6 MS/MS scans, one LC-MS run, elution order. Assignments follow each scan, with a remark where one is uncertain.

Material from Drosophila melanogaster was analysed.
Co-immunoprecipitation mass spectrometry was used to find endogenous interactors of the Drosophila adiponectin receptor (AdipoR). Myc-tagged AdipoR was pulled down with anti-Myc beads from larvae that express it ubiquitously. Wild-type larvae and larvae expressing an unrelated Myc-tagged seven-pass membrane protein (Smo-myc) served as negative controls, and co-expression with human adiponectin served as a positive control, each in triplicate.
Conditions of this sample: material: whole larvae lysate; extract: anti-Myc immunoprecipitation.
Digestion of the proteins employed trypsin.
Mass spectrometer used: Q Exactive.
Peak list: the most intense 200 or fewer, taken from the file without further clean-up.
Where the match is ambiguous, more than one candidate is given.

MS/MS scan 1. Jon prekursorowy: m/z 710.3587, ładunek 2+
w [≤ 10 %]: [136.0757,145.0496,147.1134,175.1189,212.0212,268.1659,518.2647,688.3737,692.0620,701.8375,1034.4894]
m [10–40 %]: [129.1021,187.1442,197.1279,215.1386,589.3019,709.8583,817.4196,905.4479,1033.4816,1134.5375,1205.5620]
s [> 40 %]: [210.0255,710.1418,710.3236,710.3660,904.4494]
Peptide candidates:
#1 LTATESEVATQNR | 99%
Modifications: none; Error: +1.9 ppm; Bonds covered: 9 of 12; Precursor neutral mass: 1418.703 Da
What each peak is: y8 at 904.4494, y5 at 589.3019, y9 at 1033.4816, y10 at 1134.5375, y11 at 1205.5620, b2-H2O at 197.1279, y8 M+1 at 905.4479, a2 at 187.1442, y7 at 817.4196, b2 at 215.1386, y1 at 175.1189, y6 at 688.3737, b3-H2O at 268.1659, precursor-NH3++ at 701.8375, y9 M+1 at 1034.4894, y4 at 518.2647

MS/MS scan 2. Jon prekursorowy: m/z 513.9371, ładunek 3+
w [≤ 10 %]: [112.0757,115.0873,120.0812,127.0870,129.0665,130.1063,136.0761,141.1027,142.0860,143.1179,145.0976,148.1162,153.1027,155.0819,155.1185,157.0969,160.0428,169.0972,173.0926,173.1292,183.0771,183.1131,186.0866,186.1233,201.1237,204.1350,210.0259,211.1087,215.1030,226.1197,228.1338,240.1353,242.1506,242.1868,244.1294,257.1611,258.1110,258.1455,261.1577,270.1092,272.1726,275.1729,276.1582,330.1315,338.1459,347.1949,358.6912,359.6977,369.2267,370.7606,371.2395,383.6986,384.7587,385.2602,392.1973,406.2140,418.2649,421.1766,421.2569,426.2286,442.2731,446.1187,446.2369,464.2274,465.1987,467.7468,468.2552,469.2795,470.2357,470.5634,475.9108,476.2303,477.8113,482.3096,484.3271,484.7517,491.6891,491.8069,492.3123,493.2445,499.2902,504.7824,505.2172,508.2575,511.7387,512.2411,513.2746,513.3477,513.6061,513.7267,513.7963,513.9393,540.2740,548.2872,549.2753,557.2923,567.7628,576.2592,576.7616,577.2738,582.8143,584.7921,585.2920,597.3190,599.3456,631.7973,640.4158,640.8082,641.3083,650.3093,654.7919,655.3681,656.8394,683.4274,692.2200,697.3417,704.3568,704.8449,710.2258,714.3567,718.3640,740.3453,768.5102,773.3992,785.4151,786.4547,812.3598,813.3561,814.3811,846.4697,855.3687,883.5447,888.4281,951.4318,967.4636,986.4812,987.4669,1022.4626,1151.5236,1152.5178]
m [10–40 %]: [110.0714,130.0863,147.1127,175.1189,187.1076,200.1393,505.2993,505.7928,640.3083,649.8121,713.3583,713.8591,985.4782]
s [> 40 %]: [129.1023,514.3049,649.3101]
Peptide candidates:
#1 NLGAAKPN[+0.9840]GPAAAMQK | 99%
Modifications: deamidation on N8; Error: +1.3 ppm; Bonds covered: 10 of 15; Precursor neutral mass: 1538.789 Da
What each peak is: y1-H2O at 129.1023, a2 at 200.1393, y10 at 985.4782, y1 at 147.1127, y1-NH3 at 130.0863, y10 M+1 at 986.4812, y14++ at 656.8394, y8 at 773.3992, b2 at 228.1338, precursor+++ at 513.9393, y2-NH3 at 258.1455, y2 at 275.1729, y10++ at 493.2445, y1-H2O M+1 at 130.1063, y3 at 406.2140, y5 at 548.2872, y11++ at 557.2923, y9 at 888.4281, b15++ at 697.3417, y7++ at 358.6912, a3 at 257.1611, y1 M+1 at 148.1162, precursor-NH3+++ at 508.2575, b2-NH3 at 211.1087

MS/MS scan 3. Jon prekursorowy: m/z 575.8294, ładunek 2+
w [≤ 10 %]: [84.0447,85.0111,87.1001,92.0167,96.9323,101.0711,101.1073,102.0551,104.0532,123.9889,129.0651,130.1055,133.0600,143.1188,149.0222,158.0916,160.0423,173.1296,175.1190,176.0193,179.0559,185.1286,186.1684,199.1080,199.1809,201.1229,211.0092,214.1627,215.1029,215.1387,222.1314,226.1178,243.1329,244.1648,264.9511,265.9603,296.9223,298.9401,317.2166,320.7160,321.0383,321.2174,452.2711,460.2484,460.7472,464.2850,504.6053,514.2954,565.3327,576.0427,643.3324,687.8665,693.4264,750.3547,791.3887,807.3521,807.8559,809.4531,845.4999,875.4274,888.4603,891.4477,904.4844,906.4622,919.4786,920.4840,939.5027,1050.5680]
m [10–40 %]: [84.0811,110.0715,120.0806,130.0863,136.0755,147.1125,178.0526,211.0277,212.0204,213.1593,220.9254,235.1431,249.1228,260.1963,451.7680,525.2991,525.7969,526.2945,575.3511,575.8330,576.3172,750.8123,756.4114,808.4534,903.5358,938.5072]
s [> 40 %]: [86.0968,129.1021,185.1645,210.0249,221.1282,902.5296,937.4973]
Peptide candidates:
#1 VIEDKTFGLK isolated at M+1 | 99%
Modifications: none; Bonds covered: 9 of 9; Precursor neutral mass: 1149.644 Da (M+1 peak)
What each peak is: immonium L/I at 86.0968, a2 at 185.1645, y1-H2O at 129.1021, y8 at 937.4973, y1 at 147.1125, immonium K-NH3 at 84.0811, y8 M+1 at 938.5072, y9++ at 525.7969, y7 at 808.4534, b2 at 213.1593, y1-NH3 at 130.0863, y2 at 260.1963, immonium F at 120.0806, y9++ M+1 at 526.2945, y8-H2O++ at 460.2484, y6 at 693.4264, y7 M+1 at 809.4531, y5 at 565.3327, y8 M+2 at 939.5027, immonium E-H2O at 84.0447, y4 at 464.2850, y8-H2O at 919.4786, immonium E at 102.0551, a2 M+1 at 186.1684, y8-H2O M+1 at 920.4840, y1-H2O M+1 at 130.1055, y3 at 317.2166, y8-H2O++ M+1 at 460.7472, immonium L/I M+1 at 87.1001, b2 M+1 at 214.1627, immonium K at 101.1073

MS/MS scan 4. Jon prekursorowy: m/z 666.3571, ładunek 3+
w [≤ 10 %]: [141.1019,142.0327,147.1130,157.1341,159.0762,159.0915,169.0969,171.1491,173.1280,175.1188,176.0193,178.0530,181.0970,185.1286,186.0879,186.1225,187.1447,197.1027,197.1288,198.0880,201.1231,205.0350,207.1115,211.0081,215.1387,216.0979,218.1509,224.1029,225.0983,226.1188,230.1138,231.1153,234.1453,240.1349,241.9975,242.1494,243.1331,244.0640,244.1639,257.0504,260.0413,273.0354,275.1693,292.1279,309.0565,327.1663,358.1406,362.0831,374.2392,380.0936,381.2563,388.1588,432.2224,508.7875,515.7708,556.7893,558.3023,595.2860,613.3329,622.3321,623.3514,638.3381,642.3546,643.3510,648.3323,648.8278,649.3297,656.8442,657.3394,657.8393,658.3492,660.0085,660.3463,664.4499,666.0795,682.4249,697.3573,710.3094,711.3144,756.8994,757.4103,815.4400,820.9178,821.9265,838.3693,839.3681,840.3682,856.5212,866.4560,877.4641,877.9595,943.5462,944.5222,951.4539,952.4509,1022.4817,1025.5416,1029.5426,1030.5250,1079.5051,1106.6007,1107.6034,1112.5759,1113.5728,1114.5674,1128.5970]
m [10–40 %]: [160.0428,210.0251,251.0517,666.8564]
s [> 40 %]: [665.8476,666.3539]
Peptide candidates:
#1 EIIEGKVDPAEEKPQWK isolated at M+1 | 45%
#2 something else | 55%
Precursor neutral mass: 1996.049 Da (M+1 peak)
What each peak is: a2 at 215.1387, y1 at 147.1130, b2 at 243.1331, y9 at 1112.5759, y4 at 558.3023, y9 M+1 at 1113.5728, y15++ M+1 at 877.9595, b8-H2O at 866.4560, y9++ at 556.7893, precursor-H2O+++ M+1 at 660.3463, y6 at 815.4400, y9 M+2 at 1114.5674, y15++ at 877.4641, y14++ at 820.9178, immonium W at 159.0915, precursor-H2O+++ at 660.0085

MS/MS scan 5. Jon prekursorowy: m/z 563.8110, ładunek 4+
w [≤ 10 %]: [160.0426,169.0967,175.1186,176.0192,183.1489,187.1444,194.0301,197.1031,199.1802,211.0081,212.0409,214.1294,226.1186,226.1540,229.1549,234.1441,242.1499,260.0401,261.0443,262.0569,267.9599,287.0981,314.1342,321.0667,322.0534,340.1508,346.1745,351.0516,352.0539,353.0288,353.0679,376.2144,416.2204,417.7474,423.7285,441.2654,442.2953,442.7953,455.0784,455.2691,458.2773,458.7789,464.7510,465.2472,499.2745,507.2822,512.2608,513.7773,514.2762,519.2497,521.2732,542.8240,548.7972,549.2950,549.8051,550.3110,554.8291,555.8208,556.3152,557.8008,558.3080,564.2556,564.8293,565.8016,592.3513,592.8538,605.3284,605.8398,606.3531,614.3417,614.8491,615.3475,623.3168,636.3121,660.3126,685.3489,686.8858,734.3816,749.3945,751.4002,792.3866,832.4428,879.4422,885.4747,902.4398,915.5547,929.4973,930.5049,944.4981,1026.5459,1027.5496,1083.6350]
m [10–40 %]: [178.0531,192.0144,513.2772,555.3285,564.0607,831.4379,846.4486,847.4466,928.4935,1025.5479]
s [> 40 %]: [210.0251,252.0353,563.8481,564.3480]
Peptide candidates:
#1 GRP[+15.9949]KAPQVYTIPPPKEQMAK | 35%
#2 GRPKAP[+15.9949]QVYTIPPPKEQMAK | 5%
#3 something else | 60%
Precursor neutral mass: 2251.215 Da
What each peak is under the best match: y7 at 831.4379, y9++ at 513.2772, y8 at 928.4935, y9 at 1025.5479, b11++ M+1 at 614.8491, b10-H2O++ at 548.7972, y8 M+1 at 929.4973, y8++ at 464.7510, y7 M+1 at 832.4428, y9++ M+1 at 513.7773, b11++ at 614.3417, y9 M+1 at 1026.5459, b10++ at 557.8008, b10-H2O++ M+1 at 549.2950, b2 at 214.1294, y8 M+2 at 930.5049, y7++ at 416.2204, y9++ M+2 at 514.2762, y9 M+2 at 1027.5496, b9++ at 507.2822, b11-H2O++ at 605.3284, y6 at 734.3816, b2-NH3 at 197.1031, b4 at 455.2691, b11++ M+2 at 615.3475, b7++ at 376.2144, b11-NH3++ at 605.8398, y13++ at 751.4002

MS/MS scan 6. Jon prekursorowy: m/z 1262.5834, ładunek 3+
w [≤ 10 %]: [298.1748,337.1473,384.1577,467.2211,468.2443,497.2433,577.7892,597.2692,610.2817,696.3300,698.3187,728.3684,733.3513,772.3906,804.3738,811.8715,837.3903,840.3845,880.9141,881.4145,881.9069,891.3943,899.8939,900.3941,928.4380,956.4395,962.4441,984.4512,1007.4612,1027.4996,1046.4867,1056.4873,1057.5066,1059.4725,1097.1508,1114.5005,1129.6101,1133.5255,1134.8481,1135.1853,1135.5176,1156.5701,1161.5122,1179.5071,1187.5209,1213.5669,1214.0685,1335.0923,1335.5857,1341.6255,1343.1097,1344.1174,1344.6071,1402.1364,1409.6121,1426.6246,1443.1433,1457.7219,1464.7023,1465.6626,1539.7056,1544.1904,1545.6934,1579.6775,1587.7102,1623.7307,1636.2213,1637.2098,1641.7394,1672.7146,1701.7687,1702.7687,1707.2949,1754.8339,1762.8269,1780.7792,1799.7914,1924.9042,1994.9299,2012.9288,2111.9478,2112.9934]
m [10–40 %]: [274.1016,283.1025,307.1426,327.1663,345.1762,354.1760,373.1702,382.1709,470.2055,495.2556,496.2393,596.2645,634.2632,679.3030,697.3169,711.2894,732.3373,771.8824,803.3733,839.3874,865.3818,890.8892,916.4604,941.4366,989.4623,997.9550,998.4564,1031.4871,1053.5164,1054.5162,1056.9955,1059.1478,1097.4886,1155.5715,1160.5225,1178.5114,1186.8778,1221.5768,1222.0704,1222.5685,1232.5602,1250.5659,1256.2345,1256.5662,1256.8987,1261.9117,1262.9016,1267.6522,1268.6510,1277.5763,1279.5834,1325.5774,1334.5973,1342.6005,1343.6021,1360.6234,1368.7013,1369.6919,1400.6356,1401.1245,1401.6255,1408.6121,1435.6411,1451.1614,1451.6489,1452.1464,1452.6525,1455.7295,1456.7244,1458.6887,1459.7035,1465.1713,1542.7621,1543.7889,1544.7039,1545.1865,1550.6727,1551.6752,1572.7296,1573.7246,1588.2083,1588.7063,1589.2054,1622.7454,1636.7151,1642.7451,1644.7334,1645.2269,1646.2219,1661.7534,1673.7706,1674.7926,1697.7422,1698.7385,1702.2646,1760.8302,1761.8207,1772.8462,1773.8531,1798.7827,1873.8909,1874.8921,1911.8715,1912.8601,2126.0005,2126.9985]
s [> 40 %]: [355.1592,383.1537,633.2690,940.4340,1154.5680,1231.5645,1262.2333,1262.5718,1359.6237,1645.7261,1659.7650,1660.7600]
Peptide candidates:
#1 Q[+0.9840]AELLTC[+57.0215]C[+57.0215]FSILEHC[+57.0215]IEYMATDQLDLEPKEK | 25%
#2 QAELLTC[+57.0215]C[+57.0215]FSILEHC[+57.0215]IEYMATDQLDLEPKEK isolated at M+1 | 25%
#3 ADPRFWNYTWTNFGDYQNNDLDTFSGDITLAK | 15%
#4 something else | 35%
Precursor neutral mass: 3784.728 Da
What each peak is under the best match: y20++ at 1231.5645, y12-H2O at 1368.7013, b21-H2O++ at 1277.5763